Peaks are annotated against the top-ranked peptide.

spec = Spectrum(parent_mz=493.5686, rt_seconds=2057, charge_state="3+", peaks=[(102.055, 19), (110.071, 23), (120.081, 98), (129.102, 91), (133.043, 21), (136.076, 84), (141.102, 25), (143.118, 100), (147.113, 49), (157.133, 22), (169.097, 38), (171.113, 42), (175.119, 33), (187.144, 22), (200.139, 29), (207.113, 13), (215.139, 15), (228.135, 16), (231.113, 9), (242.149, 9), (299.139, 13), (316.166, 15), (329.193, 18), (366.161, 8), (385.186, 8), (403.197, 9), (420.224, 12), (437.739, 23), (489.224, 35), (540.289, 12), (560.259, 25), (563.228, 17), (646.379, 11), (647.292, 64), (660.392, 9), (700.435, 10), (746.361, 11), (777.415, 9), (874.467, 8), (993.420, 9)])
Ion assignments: 175.119 (y1) | 329.193 (y3) | 489.224 (y4) | 560.259 (y5) | 647.292 (y6) | 746.361 (y7) | 993.420 (y9) | 171.113 (b2) | 143.118 (a2) | 141.102 (int. PA-CO) | 169.097 (int. PA) | 316.166 (int. PAF) | 403.197 (int. PAFS) | 563.228 (int. PAFSC[Carbamidomethyl]) | 120.081 (imm. F) | 133.043 (imm. C(cam))
Likeliest peptide: AVPAFSC[Carbamidomethyl]VSAC[Carbamidomethyl]GPR
Confidence in the match: 99%
Calculated monoisotopic mass: 1477.6806 Da
Error: +2.3 ppm
Intensity explained: 52%
Bond coverage: 8 of 13
Protein: IF rod domain-containing protein (LOC102183211, A0A452F326)
Protein positions: 8-21
Taxon: Capra hircus
Measured neutral mass: 1477.684 Da
Residues the ladder does not order: A1-V2, P3-F5, S6-C7, G12-P13

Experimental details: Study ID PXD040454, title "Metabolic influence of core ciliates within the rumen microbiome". Sample source (organism): Capra hircus. Sample details: material: rumen fluid. Digestion was done with trypsin. Spectrometer: Q Exactive HF.